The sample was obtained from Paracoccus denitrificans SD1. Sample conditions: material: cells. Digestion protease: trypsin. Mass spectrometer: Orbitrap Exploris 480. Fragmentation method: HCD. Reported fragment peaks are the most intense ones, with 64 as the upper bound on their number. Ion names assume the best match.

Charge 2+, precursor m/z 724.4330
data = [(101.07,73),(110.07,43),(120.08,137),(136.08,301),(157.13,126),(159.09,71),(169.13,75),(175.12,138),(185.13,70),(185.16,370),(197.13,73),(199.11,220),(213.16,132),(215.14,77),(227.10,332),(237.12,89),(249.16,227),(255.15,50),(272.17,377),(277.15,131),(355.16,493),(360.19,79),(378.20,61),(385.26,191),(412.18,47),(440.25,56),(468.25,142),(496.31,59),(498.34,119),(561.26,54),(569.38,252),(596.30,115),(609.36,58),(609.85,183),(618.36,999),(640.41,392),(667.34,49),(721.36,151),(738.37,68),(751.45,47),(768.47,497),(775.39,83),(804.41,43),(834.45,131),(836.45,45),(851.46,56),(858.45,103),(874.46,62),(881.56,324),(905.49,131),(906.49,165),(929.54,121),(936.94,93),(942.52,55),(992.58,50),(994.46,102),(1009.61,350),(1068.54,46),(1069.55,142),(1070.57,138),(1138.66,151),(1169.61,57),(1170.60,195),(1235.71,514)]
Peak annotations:
618.36: y11^2
1235.71: y11
768.47: y7
355.16: PEQ internal
640.41: y6
272.17: y2
185.16: a2
1009.61: y9
227.10: PE internal
881.56: y8
569.38: y5
199.11: PE-CO internal
385.26: y3
609.85: y11-NH3^2
1138.66: y10
468.25: PEQL internal
175.12: y1
213.16: b2
157.13: AL-CO internal
498.34: y4
596.30: PEQLQ internal
169.13: VP-CO internal
101.07: immonium Q
197.13: VP internal
185.13: AL internal
609.36: y11-H2O^2
992.58: y9-NH3
255.15: y2-NH3
667.34: PEQLQA internal
751.45: y7-NH3
Call: LVPEQLQAALLPR (very high)
Modifications: none
Matched intensity: 67%
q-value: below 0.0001
Species: Paracoccus denitrificans
Observed mass: 1446.851 Da
Order not fixed by the main ion series: L1-V2